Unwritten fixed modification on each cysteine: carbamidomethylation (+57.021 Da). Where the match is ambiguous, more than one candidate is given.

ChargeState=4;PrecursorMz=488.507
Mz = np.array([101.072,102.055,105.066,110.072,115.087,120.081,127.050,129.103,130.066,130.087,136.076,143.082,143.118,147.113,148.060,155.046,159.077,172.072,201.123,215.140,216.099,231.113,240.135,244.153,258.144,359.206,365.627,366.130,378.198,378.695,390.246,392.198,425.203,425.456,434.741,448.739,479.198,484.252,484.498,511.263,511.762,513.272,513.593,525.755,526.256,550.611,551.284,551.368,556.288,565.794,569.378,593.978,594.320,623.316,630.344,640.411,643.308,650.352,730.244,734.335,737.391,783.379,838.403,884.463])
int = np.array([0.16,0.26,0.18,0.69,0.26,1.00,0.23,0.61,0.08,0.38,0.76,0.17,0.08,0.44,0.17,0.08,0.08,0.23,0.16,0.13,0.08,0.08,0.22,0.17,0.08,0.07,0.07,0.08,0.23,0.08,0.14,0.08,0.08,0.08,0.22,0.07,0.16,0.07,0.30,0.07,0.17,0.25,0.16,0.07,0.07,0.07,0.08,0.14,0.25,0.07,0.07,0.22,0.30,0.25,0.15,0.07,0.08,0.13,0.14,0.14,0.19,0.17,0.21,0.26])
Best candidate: GNLEFRNVHFSYPSRK
Certainty: 90%
Other candidates: none
Modifications: none
Chemical formula: C88H131N27O24
Matched intensity: 51%
Cleavages seen: 9 of 15
From protein: ATP-dependent translocase ABCB1 (ABCB1, P08183)
Protein positions: 390-405
Precursor neutral mass: 1949.999 Da
Residues whose order the peaks leave open: G1-N2, F5-V8, S11-Y12, S14-R15
Fragment ions:
102.055 immonium E
110.072 immonium H
120.081 immonium F
129.103 y1-18
130.087 y1-17
136.076 immonium Y
147.113 y1
155.046 b2-17
172.072 b2
244.153 y4^2+
390.246 y3
484.252 p-17^4+
511.263 y8^2+
513.272 y12^3+
525.755 b9-17^2+
526.256 b9-17^2+ isotope
556.288 y13^3+
593.978 y14^3+
737.391 y6
884.463 y7

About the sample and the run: The sample is from Homo sapiens. Experimental condition: method: Q Exactive, LC-MS/MS. The digesting enzyme was trypsin. Fragmentation technique: HCD.